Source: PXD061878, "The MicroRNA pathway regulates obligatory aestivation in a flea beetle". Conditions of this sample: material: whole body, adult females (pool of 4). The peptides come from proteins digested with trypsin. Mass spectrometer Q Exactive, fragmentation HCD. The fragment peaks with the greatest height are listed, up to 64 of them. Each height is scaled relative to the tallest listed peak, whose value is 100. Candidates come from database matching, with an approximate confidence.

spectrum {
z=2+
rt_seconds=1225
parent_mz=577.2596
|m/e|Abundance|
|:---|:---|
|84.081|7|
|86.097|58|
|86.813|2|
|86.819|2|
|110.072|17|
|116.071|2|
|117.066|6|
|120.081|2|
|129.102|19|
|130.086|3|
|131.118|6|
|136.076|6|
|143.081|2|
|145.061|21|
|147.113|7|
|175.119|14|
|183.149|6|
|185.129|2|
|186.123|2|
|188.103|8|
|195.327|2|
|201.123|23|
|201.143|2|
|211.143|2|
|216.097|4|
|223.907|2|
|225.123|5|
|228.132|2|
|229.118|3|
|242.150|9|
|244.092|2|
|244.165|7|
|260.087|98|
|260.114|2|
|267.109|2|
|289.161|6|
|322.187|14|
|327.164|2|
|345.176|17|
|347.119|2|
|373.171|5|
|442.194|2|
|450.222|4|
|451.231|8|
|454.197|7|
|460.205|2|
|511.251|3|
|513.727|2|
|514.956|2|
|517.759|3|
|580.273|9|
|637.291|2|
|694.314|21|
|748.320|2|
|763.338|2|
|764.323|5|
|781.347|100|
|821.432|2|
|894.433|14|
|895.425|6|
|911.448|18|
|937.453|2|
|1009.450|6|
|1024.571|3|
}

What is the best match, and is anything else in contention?
SGDISNEEFR (secure, 99%)

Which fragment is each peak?
y6 (781.347), b3 (260.087), immonium L/I (86.097), internal IS (201.123), y5 (694.314), b2 (145.061), a4 (345.176), y7 (894.433), y2 (322.187), y1 (175.119), y4 (580.273), y3 (451.231), a2 (117.066), y8 (1009.450), b4 (373.171), y6-NH3 (764.323), internal NE-CO (216.097), internal DI (229.118), immonium F (120.081), y6-H2O (763.338), b5 (460.205), internal NE (244.092), b5-H2O (442.194)

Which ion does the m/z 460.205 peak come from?
Peak m/z 460.205 -> b5: the first 5 residues (SGDIS), charge 1+.